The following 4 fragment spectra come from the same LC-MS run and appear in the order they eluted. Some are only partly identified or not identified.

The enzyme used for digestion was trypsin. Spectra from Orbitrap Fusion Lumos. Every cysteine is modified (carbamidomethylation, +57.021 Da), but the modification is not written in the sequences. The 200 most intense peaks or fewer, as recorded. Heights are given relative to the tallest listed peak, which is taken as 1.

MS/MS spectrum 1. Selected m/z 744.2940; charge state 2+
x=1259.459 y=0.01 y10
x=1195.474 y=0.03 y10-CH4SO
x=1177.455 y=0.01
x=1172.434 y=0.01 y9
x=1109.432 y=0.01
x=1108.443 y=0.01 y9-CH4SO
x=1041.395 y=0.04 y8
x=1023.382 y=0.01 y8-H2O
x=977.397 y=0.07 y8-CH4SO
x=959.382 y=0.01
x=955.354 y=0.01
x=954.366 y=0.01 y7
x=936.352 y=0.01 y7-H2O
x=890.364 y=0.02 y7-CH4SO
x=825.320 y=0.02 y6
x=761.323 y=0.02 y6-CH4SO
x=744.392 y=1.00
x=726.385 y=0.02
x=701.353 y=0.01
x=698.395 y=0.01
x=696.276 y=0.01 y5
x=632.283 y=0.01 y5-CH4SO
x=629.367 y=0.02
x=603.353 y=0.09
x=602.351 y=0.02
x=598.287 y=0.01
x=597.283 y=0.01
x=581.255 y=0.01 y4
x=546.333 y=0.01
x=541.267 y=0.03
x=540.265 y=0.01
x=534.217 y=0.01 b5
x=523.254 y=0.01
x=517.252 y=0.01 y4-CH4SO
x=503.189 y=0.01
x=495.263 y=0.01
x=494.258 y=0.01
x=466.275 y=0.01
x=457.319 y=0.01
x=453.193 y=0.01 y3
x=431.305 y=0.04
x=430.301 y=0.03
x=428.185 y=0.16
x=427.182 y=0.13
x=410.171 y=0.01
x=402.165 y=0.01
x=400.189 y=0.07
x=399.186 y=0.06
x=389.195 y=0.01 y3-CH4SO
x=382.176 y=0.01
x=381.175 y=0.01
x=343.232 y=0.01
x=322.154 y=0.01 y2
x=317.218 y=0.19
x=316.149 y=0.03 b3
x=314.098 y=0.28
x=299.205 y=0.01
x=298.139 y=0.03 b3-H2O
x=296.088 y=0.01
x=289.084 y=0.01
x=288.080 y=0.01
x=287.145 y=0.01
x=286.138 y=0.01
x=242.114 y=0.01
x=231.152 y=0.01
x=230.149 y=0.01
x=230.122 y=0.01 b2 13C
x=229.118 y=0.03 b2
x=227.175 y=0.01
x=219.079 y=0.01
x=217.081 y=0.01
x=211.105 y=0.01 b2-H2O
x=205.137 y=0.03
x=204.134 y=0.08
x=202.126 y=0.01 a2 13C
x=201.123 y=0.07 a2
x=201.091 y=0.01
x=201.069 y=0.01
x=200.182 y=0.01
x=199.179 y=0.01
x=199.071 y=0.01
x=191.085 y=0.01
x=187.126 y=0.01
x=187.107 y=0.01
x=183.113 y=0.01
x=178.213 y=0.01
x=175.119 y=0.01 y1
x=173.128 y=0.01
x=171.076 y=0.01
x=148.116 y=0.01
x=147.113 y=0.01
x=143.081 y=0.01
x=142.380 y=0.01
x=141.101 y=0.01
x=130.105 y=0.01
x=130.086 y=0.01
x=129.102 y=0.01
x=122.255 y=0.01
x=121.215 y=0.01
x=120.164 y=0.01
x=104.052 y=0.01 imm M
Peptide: DLSMSEEDQMM[Oxidation]R 0.80 / DLSMSEEDQM[Oxidation]MR 0.05
These differ only in where the modification sits.

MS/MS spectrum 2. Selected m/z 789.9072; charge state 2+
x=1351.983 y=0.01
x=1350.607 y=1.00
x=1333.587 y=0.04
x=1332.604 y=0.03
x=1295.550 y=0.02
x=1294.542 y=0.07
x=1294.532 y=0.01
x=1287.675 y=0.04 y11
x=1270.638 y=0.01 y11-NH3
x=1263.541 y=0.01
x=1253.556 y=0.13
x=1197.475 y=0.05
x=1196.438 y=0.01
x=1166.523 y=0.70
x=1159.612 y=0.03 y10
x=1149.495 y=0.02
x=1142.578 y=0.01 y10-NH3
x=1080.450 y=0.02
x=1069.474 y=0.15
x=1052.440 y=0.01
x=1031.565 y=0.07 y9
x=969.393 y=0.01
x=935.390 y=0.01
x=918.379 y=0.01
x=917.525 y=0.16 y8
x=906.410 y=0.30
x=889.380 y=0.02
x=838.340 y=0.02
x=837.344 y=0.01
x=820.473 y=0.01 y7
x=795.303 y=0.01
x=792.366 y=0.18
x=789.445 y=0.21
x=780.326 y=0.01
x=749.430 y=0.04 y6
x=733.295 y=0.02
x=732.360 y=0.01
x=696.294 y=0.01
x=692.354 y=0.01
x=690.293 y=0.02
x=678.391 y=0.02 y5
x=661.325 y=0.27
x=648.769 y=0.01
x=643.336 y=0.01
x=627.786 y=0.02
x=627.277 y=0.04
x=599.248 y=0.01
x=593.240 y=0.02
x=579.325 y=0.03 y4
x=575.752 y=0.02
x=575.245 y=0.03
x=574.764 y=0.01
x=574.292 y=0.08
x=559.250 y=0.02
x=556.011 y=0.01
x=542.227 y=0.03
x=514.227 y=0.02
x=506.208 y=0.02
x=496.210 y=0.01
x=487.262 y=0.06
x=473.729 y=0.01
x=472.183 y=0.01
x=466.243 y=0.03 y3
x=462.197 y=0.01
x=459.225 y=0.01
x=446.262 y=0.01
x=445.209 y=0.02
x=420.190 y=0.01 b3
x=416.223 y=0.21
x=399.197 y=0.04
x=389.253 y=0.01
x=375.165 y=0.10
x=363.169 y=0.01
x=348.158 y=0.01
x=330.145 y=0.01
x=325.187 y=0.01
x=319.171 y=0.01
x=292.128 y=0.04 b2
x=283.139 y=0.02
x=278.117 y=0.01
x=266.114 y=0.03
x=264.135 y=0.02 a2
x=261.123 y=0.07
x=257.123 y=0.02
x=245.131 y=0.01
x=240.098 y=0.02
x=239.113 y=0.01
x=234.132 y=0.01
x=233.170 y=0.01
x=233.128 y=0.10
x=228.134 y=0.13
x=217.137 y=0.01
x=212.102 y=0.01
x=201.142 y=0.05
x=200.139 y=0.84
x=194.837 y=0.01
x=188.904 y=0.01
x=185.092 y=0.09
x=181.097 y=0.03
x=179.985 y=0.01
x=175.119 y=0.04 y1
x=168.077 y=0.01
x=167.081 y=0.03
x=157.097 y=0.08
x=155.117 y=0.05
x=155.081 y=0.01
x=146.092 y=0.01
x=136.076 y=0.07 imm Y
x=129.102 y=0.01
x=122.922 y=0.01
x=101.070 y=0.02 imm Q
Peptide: YQQQNPAAVLYQR 0.90
Error: +3.0 ppm | Bonds covered: 10 of 12 | Order taken from the database: Y1-Q2, Y11-Q12

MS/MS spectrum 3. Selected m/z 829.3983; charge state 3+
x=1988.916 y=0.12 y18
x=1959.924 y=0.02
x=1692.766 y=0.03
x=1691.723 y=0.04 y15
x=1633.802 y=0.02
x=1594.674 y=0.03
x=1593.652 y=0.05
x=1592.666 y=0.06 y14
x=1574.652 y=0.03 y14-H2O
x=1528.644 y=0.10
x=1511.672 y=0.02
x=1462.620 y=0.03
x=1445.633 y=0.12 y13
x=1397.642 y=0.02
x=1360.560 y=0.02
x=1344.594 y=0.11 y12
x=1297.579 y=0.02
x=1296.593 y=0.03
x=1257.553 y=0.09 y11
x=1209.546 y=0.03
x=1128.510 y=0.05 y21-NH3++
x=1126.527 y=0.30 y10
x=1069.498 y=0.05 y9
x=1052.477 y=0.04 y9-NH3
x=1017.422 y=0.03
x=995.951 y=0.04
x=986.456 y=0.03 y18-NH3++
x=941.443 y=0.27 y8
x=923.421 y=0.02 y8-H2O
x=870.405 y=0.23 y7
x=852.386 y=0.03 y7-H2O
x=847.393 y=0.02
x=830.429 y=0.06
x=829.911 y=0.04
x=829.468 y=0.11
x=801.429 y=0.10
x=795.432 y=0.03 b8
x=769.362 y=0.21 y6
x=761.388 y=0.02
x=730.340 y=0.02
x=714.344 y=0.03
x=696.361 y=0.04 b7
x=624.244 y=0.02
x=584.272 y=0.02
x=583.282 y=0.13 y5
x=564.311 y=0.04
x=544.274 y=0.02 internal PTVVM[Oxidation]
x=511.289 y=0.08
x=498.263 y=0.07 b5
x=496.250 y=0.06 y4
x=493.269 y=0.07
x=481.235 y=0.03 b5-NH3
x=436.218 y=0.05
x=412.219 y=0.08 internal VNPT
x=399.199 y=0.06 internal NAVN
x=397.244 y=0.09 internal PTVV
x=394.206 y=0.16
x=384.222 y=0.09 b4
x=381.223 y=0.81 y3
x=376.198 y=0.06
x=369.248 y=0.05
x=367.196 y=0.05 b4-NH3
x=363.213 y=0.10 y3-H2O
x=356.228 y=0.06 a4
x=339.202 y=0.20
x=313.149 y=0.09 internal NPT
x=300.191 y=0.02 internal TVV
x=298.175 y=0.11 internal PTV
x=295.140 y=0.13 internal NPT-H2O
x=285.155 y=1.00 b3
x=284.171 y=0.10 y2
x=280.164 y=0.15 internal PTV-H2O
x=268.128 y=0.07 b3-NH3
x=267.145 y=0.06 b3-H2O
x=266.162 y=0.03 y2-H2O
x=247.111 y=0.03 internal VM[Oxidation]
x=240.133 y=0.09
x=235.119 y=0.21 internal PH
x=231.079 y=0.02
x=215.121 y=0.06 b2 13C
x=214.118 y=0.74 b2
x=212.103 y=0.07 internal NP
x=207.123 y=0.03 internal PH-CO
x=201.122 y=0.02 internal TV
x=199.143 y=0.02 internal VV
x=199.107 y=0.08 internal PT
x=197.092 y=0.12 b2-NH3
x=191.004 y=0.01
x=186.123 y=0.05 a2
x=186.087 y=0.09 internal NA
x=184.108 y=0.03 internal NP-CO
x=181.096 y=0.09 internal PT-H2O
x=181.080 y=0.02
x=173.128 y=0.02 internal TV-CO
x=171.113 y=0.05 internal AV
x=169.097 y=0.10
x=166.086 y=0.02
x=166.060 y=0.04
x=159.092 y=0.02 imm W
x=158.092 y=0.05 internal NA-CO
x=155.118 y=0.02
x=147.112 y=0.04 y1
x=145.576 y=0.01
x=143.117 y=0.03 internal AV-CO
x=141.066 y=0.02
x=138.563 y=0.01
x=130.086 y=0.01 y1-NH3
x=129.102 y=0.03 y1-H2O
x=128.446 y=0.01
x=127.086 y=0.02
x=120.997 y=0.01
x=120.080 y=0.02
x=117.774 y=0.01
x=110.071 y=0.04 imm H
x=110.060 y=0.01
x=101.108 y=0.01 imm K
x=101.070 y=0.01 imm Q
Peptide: VNAVNPTVVM[Oxidation]TSMGQATWSDPHK 0.99
Error: +0.0 ppm | Bonds covered: 20 of 22 | Order taken from the database: V1-N2, P6-T7

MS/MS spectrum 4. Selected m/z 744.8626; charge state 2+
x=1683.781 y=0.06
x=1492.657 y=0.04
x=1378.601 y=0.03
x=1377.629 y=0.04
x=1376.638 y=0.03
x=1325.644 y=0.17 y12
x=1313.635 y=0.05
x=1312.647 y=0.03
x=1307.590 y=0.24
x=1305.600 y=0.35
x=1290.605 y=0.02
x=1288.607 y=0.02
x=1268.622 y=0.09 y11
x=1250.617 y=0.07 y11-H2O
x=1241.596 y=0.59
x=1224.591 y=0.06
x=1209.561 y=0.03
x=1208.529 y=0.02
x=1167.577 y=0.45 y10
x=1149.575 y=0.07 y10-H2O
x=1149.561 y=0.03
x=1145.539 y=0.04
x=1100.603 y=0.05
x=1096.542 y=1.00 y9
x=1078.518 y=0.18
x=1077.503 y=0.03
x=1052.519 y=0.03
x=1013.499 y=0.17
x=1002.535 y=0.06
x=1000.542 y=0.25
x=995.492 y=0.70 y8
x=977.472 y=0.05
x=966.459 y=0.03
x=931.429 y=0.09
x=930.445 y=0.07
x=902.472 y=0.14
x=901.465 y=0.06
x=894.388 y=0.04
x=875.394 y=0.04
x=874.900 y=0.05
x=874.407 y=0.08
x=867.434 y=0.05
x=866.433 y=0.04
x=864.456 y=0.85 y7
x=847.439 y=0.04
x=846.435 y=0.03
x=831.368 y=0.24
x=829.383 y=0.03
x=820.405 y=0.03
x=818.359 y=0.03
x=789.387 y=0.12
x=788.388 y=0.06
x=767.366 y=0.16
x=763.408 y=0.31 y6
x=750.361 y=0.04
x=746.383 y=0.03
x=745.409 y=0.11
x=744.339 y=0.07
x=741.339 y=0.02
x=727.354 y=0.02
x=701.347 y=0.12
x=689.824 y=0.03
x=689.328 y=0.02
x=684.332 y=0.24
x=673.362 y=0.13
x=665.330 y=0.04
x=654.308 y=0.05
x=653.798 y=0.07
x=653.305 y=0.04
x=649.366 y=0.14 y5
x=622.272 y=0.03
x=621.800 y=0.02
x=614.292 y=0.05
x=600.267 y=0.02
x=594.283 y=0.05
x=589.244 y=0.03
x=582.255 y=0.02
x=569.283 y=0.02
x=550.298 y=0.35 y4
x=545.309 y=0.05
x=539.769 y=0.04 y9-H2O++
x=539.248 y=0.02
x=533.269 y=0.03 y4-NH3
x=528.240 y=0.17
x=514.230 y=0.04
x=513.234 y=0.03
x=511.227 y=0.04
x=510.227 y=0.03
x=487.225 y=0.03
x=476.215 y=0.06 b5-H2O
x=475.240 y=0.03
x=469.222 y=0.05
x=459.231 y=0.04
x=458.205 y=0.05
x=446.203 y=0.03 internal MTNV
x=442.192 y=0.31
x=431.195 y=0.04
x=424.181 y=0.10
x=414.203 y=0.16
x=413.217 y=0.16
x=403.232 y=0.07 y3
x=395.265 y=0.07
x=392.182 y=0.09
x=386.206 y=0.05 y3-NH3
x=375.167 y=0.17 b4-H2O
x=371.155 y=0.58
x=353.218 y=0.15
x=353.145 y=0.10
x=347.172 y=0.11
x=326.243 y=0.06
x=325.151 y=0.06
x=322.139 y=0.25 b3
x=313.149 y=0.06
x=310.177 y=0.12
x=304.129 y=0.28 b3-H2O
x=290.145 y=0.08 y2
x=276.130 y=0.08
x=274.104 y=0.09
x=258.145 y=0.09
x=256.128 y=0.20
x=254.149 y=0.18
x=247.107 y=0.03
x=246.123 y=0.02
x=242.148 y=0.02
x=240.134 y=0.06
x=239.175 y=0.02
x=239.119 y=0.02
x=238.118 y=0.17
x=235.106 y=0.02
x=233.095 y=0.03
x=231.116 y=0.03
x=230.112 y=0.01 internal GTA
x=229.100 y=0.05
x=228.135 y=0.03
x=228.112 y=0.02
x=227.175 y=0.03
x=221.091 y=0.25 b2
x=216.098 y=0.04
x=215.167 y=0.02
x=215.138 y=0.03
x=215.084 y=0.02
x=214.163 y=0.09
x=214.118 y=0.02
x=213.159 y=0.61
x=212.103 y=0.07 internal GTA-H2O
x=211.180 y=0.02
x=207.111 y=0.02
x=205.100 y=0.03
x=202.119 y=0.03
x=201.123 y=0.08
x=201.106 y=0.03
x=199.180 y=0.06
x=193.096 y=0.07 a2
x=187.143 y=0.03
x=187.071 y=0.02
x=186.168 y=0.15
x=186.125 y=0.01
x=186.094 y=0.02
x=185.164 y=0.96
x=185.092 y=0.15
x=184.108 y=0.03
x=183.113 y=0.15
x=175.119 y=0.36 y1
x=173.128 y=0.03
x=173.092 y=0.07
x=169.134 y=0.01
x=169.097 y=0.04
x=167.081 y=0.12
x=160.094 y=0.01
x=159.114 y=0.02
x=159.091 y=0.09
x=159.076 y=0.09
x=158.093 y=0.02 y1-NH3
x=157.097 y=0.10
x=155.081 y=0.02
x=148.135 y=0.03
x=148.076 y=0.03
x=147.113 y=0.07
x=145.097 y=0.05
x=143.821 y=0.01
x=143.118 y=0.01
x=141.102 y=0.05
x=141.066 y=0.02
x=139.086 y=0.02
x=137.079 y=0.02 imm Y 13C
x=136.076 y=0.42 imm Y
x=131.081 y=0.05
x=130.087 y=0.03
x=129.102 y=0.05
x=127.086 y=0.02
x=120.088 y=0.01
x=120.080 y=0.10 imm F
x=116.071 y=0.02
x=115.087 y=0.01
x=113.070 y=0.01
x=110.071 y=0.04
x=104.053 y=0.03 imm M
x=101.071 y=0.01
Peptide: YGTATMTNVFLDR 0.99
Error: +1.9 ppm | Bonds covered: 12 of 12 | Order taken from the database: none